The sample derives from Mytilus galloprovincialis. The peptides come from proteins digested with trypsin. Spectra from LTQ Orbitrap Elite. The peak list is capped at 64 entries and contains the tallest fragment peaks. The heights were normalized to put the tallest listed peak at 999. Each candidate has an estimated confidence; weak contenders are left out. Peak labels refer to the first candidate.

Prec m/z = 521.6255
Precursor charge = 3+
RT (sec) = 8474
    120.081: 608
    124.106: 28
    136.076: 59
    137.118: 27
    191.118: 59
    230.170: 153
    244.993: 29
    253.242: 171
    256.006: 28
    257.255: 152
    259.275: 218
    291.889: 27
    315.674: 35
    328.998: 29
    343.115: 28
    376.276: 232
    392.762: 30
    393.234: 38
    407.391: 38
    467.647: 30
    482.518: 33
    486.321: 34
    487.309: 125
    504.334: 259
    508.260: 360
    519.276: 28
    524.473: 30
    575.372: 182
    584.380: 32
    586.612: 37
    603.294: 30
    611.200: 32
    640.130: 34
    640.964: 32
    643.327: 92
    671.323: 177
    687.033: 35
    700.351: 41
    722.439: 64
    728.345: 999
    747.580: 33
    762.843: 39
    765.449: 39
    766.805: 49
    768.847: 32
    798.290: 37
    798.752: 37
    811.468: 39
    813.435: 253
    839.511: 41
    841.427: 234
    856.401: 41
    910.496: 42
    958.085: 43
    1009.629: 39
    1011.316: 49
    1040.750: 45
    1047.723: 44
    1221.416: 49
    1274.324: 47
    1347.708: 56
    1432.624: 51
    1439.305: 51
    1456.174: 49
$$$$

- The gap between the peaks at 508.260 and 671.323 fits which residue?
  The difference is 163.063, which corresponds to tyrosine (Y), residue mass 163.063.

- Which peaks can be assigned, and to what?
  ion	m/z
b4+	728.35
Imm-F	120.08
b2+	508.26
y2+	504.33
a5+	813.44
b5+	841.43
y1+	376.28
y3+	575.37
b3+	671.32
intact tag	230.17
y2-NH3+	487.31
a3+	643.33
y4+	722.44
Imm-Y	136.08
a4+	700.35
b1+	393.23
y2-H2O+	486.32

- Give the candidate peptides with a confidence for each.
  [+229.1629]-YDYGIFAQK[+229.1629] (firm, 99%)

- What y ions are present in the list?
  y1, y2, y3 and y4.

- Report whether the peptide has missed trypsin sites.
  No.

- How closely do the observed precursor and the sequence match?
  0.0 ppm, based on a calculated m/z of 521.6255.